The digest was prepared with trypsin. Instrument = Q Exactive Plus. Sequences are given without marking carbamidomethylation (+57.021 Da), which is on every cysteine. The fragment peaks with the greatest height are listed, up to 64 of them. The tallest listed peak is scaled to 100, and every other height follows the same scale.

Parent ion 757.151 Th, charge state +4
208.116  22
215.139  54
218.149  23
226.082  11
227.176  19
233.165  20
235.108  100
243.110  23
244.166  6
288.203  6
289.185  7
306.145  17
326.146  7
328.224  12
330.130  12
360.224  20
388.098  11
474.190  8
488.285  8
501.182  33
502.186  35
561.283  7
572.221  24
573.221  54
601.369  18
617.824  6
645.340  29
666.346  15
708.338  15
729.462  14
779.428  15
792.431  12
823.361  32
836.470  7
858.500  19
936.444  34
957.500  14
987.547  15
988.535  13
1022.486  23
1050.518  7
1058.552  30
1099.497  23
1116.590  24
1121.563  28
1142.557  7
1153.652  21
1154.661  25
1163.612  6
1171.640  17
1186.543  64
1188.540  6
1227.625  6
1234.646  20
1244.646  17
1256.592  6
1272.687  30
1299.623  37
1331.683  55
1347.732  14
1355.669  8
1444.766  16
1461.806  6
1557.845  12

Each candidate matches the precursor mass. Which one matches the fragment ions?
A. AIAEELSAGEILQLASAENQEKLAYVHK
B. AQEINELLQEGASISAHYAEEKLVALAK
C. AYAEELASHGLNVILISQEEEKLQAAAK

Candidate C: AYAEELASHGLNVILISQEEEKLQAAAK.

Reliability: 99%
Annotated peaks:
| m/z | ion |
|---|---|
| 218.149 | y2 |
| 289.185 | y3 |
| 360.224 | y4 |
| 488.285 | y5 |
| 601.369 | y6 |
| 729.462 | y7 |
| 858.500 | y8 |
| 987.547 | y9 |
| 1116.590 | y10 |
| 1244.646 | y11 |
| 1331.683 | y12 |
| 666.346 | y12^2 |
| 1444.766 | y13 |
| 1557.845 | y14 |
| 779.428 | y14^2 |
| 235.108 | b2 |
| 306.145 | b3 |
| 1142.557 | b11 |
| 1256.592 | b12 |
| 1355.669 | b13 |
| 1227.625 | y11-NH3 |
| 330.130 | AEE internal |